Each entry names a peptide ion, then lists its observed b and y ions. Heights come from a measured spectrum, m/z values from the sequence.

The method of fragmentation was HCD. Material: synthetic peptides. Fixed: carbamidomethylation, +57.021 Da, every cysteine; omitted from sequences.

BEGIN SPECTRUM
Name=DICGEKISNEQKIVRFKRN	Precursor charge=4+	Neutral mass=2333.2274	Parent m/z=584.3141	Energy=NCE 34
m/z        intensité  attribution
--------------------------------
702.713    1.00       y17³⁺
759.929    0.49       y12²⁺
133.061    0.31       y1
816.471    0.28       y13²⁺
649.369    0.25       y16³⁺
229.118    0.18       b2
587.348    0.14       y14³⁺
594.870    0.12       y9²⁺
716.413    0.11       y11²⁺
880.518    0.10       y14²⁺
659.391    0.09       y10²⁺
530.841    0.08       y8²⁺
466.793    0.07       y7²⁺
410.251    0.04       y6²⁺
506.955    0.04       y12³⁺
389.149    0.03       b3
544.650    0.03       y13³⁺
630.362    0.03       y15³⁺
289.162    0.02       y2
564.325    0.02       y4
END SPECTRUM

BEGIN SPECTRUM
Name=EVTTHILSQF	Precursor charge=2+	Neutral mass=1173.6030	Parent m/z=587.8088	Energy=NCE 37
m/z        intensité  attribution
--------------------------------
166.086    1.00       y1
568.273    0.56       b5
681.357    0.38       b6
845.452    0.21       y7
229.118    0.12       b2
794.441    0.10       b7
881.473    0.06       b8
294.145    0.05       y2
431.214    0.04       b4
744.404    0.04       y6
END SPECTRUM

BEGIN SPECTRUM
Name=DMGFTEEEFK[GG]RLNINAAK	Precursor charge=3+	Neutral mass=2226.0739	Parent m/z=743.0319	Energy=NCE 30
m/z        intensité  attribution
--------------------------------
888.966    1.00       y14²⁺
991.010    0.91       y16²⁺
304.096    0.44       b3
838.442    0.41       y13²⁺
247.075    0.33       b2
773.920    0.26       y12²⁺
962.500    0.22       y15²⁺
709.399    0.15       y11²⁺
403.230    0.09       y4
644.878    0.09       y10²⁺
147.113    0.08       y1
218.150    0.08       y2
289.187    0.07       y3
630.357    0.05       y6
451.165    0.04       b4
516.314    0.04       y5
450.275    0.03       y8²⁺
552.212    0.03       b5
571.344    0.03       y9²⁺
899.542    0.02       y8
1141.680   0.02       y9
1288.748   0.02       y10
END SPECTRUM

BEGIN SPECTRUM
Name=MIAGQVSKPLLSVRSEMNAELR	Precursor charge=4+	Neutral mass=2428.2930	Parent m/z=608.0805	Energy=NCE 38
m/z        intensité  attribution
--------------------------------
807.935    1.00       y14²⁺
915.499    0.58       y16²⁺
288.203    0.23       y2
965.033    0.22       y17²⁺
871.983    0.14       y15²⁺
175.119    0.11       y1
245.132    0.11       b2
702.867    0.09       y12²⁺
759.409    0.09       y13²⁺
729.063    0.08       y20³⁺
646.325    0.07       y11²⁺
949.441    0.05       y8
705.384    0.04       y19³⁺
733.366    0.04       y6
1057.573   0.03       y19²⁺
538.959    0.02       y14³⁺
602.809    0.02       y10²⁺
766.758    0.02       y21³⁺
316.169    0.01       b3
488.283    0.01       y4
862.409    0.01       y7
1029.062   0.01       y18²⁺
END SPECTRUM

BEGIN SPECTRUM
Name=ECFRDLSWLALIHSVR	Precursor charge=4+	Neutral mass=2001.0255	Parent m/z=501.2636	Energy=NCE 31
m/z        intensité  attribution
--------------------------------
498.278    1.00       y4
454.787    0.70       y8²⁺
611.362    0.67       y5
795.484    0.66       y7
398.245    0.65       y7²⁺
724.446    0.41       y6
361.219    0.36       y3
249.643    0.34       y4²⁺
362.727    0.26       y6²⁺
306.185    0.24       y5²⁺
908.568    0.24       y8
591.343    0.18       y10²⁺
547.827    0.16       y9²⁺
571.658    0.15       y14³⁺
175.119    0.12       y1
908.393    0.09       b7
708.277    0.08       b5
522.635    0.05       y13³⁺
625.002    0.05       y15³⁺
821.361    0.05       b6
290.081    0.04       b2
1094.472   0.04       b8
274.187    0.03       y2
365.554    0.03       y9³⁺
303.527    0.02       y8³⁺
593.250    0.02       b4
354.642    0.01       b5²⁺
411.184    0.01       b6²⁺
647.885    0.01       y11²⁺
1278.594   0.01       b10
END SPECTRUM

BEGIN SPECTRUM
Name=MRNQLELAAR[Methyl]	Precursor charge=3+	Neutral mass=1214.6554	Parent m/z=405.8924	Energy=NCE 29
m/z        intensité  attribution
--------------------------------
444.293    1.00       y4
530.250    0.98       b4
573.336    0.78       y5
331.209    0.63       y3
189.135    0.38       y1
772.377    0.31       b6
643.334    0.24       b5
260.172    0.20       y2
265.629    0.13       b4²⁺
402.192    0.13       b3
288.149    0.06       b2
686.420    0.06       y6
542.815    0.05       y9²⁺
322.171    0.03       b5²⁺
222.650    0.02       y4²⁺
END SPECTRUM